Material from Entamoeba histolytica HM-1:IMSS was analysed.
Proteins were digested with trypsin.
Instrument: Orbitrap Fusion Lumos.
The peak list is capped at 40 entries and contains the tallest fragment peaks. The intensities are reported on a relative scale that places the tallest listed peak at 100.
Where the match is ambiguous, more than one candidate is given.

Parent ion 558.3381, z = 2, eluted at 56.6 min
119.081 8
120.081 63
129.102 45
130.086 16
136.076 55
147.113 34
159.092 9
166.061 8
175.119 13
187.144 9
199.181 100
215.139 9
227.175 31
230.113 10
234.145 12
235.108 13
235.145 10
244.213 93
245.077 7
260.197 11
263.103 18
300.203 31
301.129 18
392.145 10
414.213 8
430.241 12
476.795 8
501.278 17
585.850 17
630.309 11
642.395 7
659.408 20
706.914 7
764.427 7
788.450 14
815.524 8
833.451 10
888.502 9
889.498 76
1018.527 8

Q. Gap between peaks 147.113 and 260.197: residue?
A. Here the gap is 113.084, a match for leucine or isoleucine (L/I) with its residue mass of 113.084.

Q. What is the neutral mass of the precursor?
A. 1114.662 Da, where the mass equals 2 times (m/z − 1.00728).

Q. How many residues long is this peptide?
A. 10 residues.

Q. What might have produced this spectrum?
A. IITEATNILK (99%)

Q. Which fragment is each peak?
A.
  129.10 y1-H2O
  130.09 y1-NH3
  147.11 y1
  199.18 a2
  227.18 b2
  260.20 y2
  659.41 y6
  788.45 y7
  889.50 y8

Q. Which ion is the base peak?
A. The peak at m/z 199.181 is the ion a2, which here means the first 2 residues (II), charge 1+, minus CO.